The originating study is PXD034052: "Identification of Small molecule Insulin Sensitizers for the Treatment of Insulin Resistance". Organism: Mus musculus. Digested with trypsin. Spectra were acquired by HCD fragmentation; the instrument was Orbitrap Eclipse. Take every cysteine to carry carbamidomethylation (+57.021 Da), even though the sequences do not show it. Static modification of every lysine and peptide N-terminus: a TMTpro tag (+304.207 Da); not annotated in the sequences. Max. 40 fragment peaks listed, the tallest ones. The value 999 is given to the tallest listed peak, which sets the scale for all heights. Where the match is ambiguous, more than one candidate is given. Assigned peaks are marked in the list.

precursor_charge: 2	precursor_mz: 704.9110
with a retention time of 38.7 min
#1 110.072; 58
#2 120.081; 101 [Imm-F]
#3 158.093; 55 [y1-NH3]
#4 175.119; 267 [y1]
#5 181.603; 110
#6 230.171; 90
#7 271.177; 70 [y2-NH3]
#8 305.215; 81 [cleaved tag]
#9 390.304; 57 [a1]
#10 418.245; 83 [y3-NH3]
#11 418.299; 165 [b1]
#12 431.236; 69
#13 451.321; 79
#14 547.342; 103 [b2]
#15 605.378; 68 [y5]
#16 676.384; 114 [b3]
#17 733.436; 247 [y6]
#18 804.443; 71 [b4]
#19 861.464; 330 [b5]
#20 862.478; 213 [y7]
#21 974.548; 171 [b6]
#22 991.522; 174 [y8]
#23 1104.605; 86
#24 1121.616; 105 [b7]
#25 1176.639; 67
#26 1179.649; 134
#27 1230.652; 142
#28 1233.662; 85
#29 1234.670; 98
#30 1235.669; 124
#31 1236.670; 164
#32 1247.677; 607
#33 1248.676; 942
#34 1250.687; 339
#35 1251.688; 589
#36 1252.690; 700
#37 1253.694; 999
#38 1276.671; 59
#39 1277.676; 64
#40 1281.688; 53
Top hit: LEEQGIFLR
Estimated confidence: high
Share of listed intensity explained: 30%
Bonds covered: 8 of 8
Source protein: E3 ubiquitin-protein ligase UBR4 (Ubr4, A2AN08)
Organism: Mus musculus
Measured neutral mass: 1407.807 Da
Order taken from the database: none